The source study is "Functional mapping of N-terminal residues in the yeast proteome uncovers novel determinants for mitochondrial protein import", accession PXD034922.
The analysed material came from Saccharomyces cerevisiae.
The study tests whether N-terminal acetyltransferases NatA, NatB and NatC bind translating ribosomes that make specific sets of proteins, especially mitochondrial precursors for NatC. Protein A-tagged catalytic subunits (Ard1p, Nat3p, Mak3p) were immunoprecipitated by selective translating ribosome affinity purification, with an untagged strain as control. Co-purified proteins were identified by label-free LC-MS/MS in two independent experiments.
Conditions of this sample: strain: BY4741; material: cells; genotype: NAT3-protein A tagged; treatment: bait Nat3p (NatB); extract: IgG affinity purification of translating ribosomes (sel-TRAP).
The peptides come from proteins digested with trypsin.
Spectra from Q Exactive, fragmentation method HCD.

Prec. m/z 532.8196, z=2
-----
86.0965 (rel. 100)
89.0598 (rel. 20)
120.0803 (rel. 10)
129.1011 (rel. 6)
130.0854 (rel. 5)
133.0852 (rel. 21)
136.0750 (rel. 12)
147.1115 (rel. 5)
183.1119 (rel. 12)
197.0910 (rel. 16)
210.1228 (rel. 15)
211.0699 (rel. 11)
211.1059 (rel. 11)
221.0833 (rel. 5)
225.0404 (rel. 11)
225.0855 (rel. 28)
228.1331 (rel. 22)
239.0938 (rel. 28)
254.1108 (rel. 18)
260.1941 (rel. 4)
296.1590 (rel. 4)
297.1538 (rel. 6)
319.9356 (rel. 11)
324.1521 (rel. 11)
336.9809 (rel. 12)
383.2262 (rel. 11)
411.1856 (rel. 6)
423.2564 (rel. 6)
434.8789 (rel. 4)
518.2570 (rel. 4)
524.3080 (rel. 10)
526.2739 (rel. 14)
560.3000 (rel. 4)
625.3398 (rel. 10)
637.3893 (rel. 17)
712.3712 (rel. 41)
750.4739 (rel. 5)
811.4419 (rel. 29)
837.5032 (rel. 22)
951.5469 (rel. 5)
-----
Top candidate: LNSLLTYIK [very high, 99%]
Monoisotopic mass: 1063.6277 Da
Mass error: -2.9 ppm
Explained intensity: 42%
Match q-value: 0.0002
Measured neutral mass: 1063.625 Da
Residues whose order the peaks leave open: none
Peak assignments: 86.0965 [imm. L/I], 129.1011 [y1-H2O+], 130.0854 [y1-NH3+], 136.0750 [imm. Y], 147.1115 [y1+], 210.1228 [b2-H2O+], 211.1059 [b2-NH3+], 228.1331 [b2+], 260.1941 [y2+], 297.1538 [b3-H2O+], 423.2564 [y3+], 524.3080 [y4+], 637.3893 [y5+], 750.4739 [y6+], 837.5032 [y7+], 951.5469 [y8+]